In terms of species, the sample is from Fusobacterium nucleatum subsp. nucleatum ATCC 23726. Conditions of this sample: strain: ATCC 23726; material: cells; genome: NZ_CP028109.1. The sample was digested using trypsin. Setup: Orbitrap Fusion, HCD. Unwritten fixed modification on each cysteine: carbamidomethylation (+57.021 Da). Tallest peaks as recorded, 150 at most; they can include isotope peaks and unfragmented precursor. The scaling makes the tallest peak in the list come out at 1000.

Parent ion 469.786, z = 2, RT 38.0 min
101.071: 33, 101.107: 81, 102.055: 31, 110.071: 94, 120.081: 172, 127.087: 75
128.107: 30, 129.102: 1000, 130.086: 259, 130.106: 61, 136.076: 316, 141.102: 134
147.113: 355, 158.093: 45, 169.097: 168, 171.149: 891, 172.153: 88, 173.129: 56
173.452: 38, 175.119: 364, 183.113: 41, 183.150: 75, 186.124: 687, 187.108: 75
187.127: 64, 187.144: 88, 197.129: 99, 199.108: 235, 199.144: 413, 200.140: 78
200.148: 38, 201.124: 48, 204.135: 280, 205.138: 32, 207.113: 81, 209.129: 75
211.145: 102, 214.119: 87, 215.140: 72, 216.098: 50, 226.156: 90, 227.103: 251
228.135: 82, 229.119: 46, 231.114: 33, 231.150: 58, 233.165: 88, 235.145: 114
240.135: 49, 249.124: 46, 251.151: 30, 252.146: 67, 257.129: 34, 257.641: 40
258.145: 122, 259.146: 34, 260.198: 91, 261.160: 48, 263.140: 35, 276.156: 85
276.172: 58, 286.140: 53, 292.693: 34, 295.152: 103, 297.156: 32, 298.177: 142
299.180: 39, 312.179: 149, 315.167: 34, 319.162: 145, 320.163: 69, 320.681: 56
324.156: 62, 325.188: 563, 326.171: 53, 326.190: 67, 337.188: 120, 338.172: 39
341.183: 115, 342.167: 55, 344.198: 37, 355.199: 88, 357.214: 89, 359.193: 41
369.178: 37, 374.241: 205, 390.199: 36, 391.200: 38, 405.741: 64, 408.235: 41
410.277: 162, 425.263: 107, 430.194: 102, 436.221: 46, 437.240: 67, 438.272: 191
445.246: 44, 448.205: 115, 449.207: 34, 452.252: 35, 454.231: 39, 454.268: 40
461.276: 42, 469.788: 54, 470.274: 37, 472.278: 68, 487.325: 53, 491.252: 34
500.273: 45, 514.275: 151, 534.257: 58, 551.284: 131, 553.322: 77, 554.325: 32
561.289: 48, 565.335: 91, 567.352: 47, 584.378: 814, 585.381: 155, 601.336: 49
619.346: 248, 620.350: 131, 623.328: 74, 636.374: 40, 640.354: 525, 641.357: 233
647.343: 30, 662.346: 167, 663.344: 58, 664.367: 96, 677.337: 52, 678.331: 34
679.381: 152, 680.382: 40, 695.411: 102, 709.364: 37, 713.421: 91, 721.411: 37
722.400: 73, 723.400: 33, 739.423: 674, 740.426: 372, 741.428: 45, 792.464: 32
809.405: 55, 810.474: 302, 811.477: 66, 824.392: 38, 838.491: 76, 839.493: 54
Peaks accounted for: y1+ +K 147.113, y2+ +I 260.198, y3+ +N 374.241, y4+ +L 487.325, y5+ +P 584.378, y5++ 292.693, y6+ +E 713.421, y6++ 357.214, y7+ +P 810.474, y7++ 405.741, b2+ +KP 226.156, b3+ +E 355.199, b4+ +P 452.252, b5+ +L 565.335, b6+ +N 679.381, b7+ +I 792.464, y1-H2O+ 129.102, y1-NH3+ 130.086, y5-NH3+ 567.352, y6-H2O+ 695.411, b2-NH3+ 209.129, b3-H2O+ 337.188, b3-NH3+ 338.172, b6-NH3+ 662.346, a1+ 101.107, precursor-NH3++ 461.276, precursor++ 469.788, internal PEP 324.156, internal PLN 325.188, internal PEPL 437.240, internal PLNI 438.272, internal EPLN 454.231, internal PEPLN 551.284, internal PEPLNI 664.367, E immonium 102.055, y1-H2O+ M+1 130.106, internal PLN M+1 326.190, y5+ M+1 585.381, b6-NH3+ M+1 663.344, b6+ M+1 680.382, y7+ M+1 811.477
Peptide call: KPEPLNIK
Assignment confidence: firm
PTMs: none | Chemical formula: C43H75N11O12 | Calculated mass: 937.5597 Da | Bond coverage: 7 of 7 | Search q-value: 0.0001 | Protein: YARHG domain-containing protein (HMPREF0397_1238, D5RDF3) | Protein positions: 98-105 | Protein's organism: Fusobacterium nucleatum | Order not shown by the fragments: none
Probably mixed in: VVVSQLHR/2 at m/z 469.28, with y1+ 175.119, b2+ 199.144, y2+ 312.179, y3+ 425.263, y4+ 553.322, y5+ 640.354, y6+ 739.423, y7+ 838.491